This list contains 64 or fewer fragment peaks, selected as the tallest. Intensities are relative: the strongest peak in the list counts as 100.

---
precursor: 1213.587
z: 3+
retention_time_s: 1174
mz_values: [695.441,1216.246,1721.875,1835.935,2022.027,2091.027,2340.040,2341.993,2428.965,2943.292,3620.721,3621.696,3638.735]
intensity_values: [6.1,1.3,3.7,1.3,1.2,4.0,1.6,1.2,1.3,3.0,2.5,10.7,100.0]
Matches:
1) LSYGGVDVSDKFDYAWNPYYGTW[+31.9898]QVPGIALPK (0.35)
Precursor neutral mass: 3637.739 Da
Ions assigned: p 3638.74; y7 695.44; y15 1721.88; y16 1835.94; y17 2022.03

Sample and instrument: Peptides were generated by digestion with trypsin. Acquisition: CID on timsTOF Pro.